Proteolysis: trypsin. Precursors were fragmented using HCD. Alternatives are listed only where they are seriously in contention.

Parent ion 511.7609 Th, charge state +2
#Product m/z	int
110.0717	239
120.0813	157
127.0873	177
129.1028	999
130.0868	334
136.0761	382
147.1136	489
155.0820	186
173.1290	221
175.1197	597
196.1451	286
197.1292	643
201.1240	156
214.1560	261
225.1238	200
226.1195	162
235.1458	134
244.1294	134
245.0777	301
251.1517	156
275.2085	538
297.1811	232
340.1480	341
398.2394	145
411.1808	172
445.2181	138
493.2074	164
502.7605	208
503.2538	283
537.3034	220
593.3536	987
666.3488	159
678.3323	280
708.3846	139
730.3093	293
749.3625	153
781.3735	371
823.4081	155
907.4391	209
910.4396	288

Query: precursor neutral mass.
Taking the proton mass 1.00728 off the m/z and then multiplying by 2 gives 1021.507 Da.

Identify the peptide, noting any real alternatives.
QLDEFDKK, near certain

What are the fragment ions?
129.1028 = y1-H2O, 275.2085 = y2, 147.1136 = y1, 781.3735 = y6, 340.1480 = b3-NH3, 130.0868 = y1-NH3, 730.3093 = b6-H2O, 503.2538 = prec-NH3++, 214.1560 = a2, 537.3034 = y4, 502.7605 = prec-H2O++, 225.1238 = b2-NH3, 666.3488 = y5, 120.0813 = F immonium

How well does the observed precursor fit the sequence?
-0.8 ppm, based on a calculated m/z of 511.7613.

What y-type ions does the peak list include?
y1, y2, y4, y5 and y6.